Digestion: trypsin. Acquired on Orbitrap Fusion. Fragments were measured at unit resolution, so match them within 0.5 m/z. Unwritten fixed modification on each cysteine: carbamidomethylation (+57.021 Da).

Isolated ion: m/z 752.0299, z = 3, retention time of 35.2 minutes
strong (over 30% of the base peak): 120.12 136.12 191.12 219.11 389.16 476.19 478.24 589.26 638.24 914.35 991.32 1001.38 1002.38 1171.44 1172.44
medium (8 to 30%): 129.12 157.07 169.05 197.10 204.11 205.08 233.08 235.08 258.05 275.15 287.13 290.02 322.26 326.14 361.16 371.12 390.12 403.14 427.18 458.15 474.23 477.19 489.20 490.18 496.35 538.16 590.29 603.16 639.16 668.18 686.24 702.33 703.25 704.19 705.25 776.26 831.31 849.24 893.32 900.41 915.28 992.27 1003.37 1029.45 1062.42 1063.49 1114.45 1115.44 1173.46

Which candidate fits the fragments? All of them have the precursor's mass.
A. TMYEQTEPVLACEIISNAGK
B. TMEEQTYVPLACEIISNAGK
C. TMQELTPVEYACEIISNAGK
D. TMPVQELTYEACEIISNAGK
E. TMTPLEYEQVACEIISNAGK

Best fit: C
b and y ions matched in the spectrum: 13 for A, 12 for B, 18 for C, 15 for D and 11 for E.

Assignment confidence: very strong
Labelled peaks:
  136.12 imm. Y
  204.11 y2
  233.08 b2
  258.05 y3-NH3
  275.15 y3
  361.16 b3
  371.12 y4-H2O
  389.16 y4
  390.12 y4 isotope
  458.15 y5-H2O
  476.19 y5
  477.19 y5 isotope
  490.18 b4
  496.35 y9^2
  589.26 y6
  590.29 y6 isotope
  603.16 b5
  686.24 b6-H2O
  702.33 y7
  704.19 b6
  705.25 b6 isotope
  831.31 y8
  900.41 b8
  991.32 y9
  992.27 y9 isotope
  1029.45 b9
  1062.42 y10
  1063.49 y10 isotope